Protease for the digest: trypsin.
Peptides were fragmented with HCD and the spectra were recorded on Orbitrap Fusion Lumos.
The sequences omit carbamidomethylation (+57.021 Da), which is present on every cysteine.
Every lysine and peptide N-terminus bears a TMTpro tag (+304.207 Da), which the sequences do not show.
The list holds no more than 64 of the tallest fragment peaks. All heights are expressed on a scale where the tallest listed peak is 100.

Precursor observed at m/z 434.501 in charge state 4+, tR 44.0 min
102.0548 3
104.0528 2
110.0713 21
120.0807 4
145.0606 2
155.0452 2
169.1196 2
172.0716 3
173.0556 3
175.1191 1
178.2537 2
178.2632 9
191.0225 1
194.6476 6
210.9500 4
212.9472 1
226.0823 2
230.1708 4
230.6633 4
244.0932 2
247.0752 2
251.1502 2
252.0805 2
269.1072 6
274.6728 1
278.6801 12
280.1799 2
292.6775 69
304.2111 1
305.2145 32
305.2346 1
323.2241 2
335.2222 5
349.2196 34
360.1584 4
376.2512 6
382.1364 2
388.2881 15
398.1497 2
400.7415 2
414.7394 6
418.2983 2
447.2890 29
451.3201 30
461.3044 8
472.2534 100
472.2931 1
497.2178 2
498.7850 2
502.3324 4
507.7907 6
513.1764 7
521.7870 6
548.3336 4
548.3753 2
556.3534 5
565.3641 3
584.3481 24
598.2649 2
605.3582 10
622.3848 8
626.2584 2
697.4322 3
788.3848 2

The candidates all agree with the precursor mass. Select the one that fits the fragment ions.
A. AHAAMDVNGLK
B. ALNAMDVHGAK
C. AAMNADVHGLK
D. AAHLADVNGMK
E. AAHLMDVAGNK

Candidate E, AAHLMDVAGNK. b and y ions matched: 4 for A, 2 for B, 3 for C, 7 for D and 12 for E.

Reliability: 99%
Interpreted peaks: y(1) = 451.3201, y(2) = 565.3641, y(3) = 622.3848, b(1) = 376.2512, b(2) = 447.2890, b(3) = 584.3481, b(3)++ = 292.6775, b(4) = 697.4322, b(4)++ = 349.2196, b(5)++ = 414.7394, b(6)++ = 472.2534, b(7)++ = 521.7870, y(2)-NH3 = 548.3336, y(2)-NH3++ = 274.6728, y(3)-NH3 = 605.3582, a(3) = 556.3534, int GN = 172.0716, int MD = 247.0752, int HL = 251.1502, int LMD = 360.1584, int HLMD = 497.2178, M immonium = 104.0528, H immonium = 110.0713, intact tag = 305.2145